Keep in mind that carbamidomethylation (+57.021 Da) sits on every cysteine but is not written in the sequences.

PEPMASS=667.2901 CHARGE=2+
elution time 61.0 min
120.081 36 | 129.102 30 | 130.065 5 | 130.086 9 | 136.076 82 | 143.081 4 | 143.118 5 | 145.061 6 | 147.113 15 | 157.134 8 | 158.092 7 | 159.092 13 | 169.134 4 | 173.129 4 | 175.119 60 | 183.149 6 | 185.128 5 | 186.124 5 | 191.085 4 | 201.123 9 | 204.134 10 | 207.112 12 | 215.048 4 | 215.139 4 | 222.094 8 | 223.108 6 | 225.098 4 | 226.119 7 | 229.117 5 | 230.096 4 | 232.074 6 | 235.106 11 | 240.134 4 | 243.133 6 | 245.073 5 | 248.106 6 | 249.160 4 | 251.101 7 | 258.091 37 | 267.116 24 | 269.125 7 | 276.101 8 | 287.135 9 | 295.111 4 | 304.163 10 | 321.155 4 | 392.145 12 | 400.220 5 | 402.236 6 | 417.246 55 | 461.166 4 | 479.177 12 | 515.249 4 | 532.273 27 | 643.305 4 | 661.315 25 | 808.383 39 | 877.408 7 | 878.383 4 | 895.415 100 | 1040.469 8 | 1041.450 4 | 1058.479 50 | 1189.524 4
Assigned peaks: 175.119 y1 +R, 304.163 y2 +E, 417.246 y3 +I, 532.273 y4 +D, 661.315 y5 +E, 808.383 y6 +F, 895.415 y7 +S, 1058.479 y8 +Y, 1189.524 y9 +M, 145.061 b2 +GS, 276.101 b3 +M, 158.092 y1-NH3, 287.135 y2-NH3, 400.220 y3-NH3, 515.249 y4-NH3, 643.305 y5-H2O, 877.408 y7-H2O, 878.383 y7-NH3, 1040.469 y8-H2O, 1041.450 y8-NH3, 258.091 b3-H2O, 248.106 a3, 201.123 internal DI-CO, 207.112 internal SF-CO, 215.139 internal IE-CO, 223.108 internal YS-CO, 229.117 internal DI, 235.106 internal SF, 243.133 internal IE, 251.101 internal YS, 267.116 internal MY-CO, 295.111 internal MY, 392.145 internal FED, 479.177 internal SFED, 120.081 imm(F), 136.076 imm(Y)
Sequence: GSMYSFEDIER, high
Theoretical neutral mass: 1332.5656 Da
Mass error: +0.0 ppm
Share of listed intensity explained: 79%
Cleavages seen: 9 of 10
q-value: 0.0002
Protein: Transketolase (tkt, Q73N48)
Order not fixed by the main ion series: G1-S2

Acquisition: The sample under study is from Treponema denticola ATCC 35405. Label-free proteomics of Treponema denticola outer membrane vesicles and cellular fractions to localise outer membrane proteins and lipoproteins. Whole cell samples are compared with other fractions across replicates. Experimental condition: strain: ATCC 35405. Protein digestion was performed with trypsin. Which instrument? Q Exactive.